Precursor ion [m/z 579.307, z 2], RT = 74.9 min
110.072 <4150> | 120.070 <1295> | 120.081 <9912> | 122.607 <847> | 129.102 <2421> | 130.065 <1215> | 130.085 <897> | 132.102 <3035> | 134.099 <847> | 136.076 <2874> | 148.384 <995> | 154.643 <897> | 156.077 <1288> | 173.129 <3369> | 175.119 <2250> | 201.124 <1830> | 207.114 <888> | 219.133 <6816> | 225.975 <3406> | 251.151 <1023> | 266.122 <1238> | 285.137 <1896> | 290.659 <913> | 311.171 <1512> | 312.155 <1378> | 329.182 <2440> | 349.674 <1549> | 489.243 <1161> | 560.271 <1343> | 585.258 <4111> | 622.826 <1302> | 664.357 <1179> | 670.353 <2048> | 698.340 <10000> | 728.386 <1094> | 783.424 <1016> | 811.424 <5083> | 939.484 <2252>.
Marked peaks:
132.102 y(1) +L
219.133 y(2) +S
285.137 b(2) +HF
585.258 b(4) +WN
698.340 b(5) +L
349.674 b(5)++
811.424 b(6) +I
939.484 b(7) +Q
201.124 y(2)-H2O
329.182 y(3)-H2O
110.072 H immonium
120.081 F immonium
Interpretation: HFWNLIQSL (confidence 0.99)
Mods: none
Molecular formula: C56H80N14O13
Calculated monoisotopic mass: 1156.6029 Da
Bonds covered: 6 of 8
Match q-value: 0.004
Measured neutral mass: 1156.599 Da
Peptide ends: one end was not made by the enzyme

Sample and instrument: The sample was taken from Scophthalmus maximus. Sample conditions: material: liver lipid droplets; time: 48 hours post-injection; treatment: PBS injection (control). The protein sample was treated with trypsin for digestion. Run on Q Exactive HF, fragmented with HCD.